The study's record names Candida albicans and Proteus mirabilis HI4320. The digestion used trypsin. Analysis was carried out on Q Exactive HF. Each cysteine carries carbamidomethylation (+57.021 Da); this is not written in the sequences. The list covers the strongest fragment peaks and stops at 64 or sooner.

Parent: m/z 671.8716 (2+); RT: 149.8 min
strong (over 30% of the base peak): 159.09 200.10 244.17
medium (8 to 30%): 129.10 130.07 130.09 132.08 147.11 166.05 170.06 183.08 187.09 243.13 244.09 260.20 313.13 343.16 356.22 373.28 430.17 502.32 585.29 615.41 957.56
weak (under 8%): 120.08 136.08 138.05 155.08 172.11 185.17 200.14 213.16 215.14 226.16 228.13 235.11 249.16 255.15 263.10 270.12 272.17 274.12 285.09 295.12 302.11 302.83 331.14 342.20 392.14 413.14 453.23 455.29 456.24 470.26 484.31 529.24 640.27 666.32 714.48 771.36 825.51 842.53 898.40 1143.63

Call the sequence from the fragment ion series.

The precursor, m/z 671.8716 with charge state 2+, has neutral mass 1341.729 Da.

y-ion series, C-terminus onward, starting at 19.018 (water plus a proton):
y1 147.11: +128.09 = K
y2 260.20: +113.09 = L/I
y3 373.28: +113.08 = L/I
y4 502.32: +129.04 = E
y5 615.41: +113.09 = L/I
y6 714.48: +99.07 = V
y7 842.53: +128.05 = Q
y8 957.56: +115.03 = D
Going from the last y ion to the whole peptide (MH+): 385.18 = a gap (residues unknown)

Sequence with mass gaps: {385.18}DQVLELLK. L stands for leucine or isoleucine, which have the same mass.

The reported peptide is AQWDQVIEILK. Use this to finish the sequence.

385.18 Da is AQW, whose residues add up to 385.175.
The peptide's calculated mass is 1341.729 Da.

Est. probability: 0.99
Peak annotations: 129.10 (y1-H2O) | 130.09 (y1-NH3) | 147.11 (y1) | 159.09 (Imm-W) | 172.11 (a2) | 183.08 (b2-NH3) | 185.17 (int(VI-CO)) | 200.10 (b2) | 200.14 (int(QV-CO)) | 213.16 (int(VI)) | 215.14 (int(IE-CO)) | 228.13 (int(QV)) | 243.13 (int(IE)) | 244.09 (int(DQ)) | 260.20 (y2) | 274.12 (int(WD-CO)) | 302.11 (int(WD)) | 342.20 (int(VIE)) | 343.16 (int(DQV)) | 356.22 (int(IEI)) | 373.28 (y3) | 430.17 (int(QWD)) | 455.29 (int(VIEI)) | 456.24 (int(DQVI)) | 470.26 (int(QVIE)) | 502.32 (y4) | 529.24 (int(WDQV)) | 615.41 (y5) | 714.48 (y6) | 825.51 (y7-NH3) | 842.53 (y7) | 957.56 (y8)